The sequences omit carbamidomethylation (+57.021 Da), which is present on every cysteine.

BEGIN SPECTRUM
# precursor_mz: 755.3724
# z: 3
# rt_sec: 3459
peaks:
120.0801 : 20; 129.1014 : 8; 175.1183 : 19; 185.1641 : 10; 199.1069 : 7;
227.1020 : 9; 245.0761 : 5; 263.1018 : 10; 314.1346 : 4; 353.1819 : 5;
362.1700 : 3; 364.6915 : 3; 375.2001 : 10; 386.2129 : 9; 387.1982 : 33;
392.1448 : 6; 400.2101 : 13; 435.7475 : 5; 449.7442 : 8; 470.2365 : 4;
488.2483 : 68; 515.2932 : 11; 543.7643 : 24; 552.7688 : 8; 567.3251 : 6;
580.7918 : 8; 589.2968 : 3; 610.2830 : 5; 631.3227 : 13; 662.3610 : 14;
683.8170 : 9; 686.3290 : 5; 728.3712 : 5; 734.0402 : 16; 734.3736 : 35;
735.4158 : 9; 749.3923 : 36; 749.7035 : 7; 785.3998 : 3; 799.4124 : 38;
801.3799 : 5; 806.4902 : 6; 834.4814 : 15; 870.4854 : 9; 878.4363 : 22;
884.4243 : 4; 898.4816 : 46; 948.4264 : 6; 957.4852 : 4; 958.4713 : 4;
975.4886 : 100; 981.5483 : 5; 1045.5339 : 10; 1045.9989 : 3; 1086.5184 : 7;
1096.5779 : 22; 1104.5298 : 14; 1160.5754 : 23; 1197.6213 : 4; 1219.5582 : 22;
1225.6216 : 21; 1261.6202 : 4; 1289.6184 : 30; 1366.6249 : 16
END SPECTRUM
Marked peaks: 975.4886 [y8], 488.2483 [y8 2+], 898.4816 [b8], 799.4124 [b7], 749.3923 [y6], 734.3736 [precursor-CH4SO 3+ iso1], 387.1982 [y3], 1289.6184 [b11], 543.7643 [y9-H2O 2+], 1160.5754 [b10], 1219.5582 [y10], 878.4363 [y7], 1096.5779 [b10-CH4SO], 1225.6216 [b11-CH4SO], 120.0801 [imm. F], 175.1183 [y1], 734.0402 [precursor-CH4SO 3+], 1366.6249 [y11], 834.4814 [b8-CH4SO], 662.3610 [y5], 1104.5298 [y9], 631.3227 [b5], 400.2101 [b7 2+], 515.2932 [y4], 185.1641 [a2], 375.2001 [y6 2+], 263.1018 [internal-FD], 683.8170 [y11 2+], 227.1020 [internal-EP], 870.4854 [a8], 735.4158 [b7-CH4SO], 449.7442 [b8 2+], 552.7688 [y9 2+], 580.7918 [b10 2+], 199.1069 [internal-EP-CO], 1086.5184 [y9-H2O], 392.1448 [internal-FDE], 567.3251 [b5-CH4SO], 728.3712 [b6], 245.0761 [internal-DE], 981.5483 [b9-CH4SO], 610.2830 [y10 2+], 314.1346 [internal-PES], 1261.6202 [a11], 957.4852 [y8-H2O], 589.2968 [internal-PESFK], 362.1700 [internal-VFD], 364.6915 [b6 2+]
Rank 1: LVM[Oxidation]RDPAVFDEPESFKPDR, 99%
Elemental formula: C100H154N26O32S
Precursor error: +0.5 ppm
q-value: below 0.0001
Precursor neutral mass: 2263.095 Da
Order not shown by the fragments: L1-D5, P17-D18

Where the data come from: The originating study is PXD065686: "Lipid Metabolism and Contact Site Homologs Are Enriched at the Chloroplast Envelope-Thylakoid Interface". Sample organism: Lathyrus oleraceus. Peptides were generated by digestion with trypsin. The peptides were measured on Orbitrap Eclipse.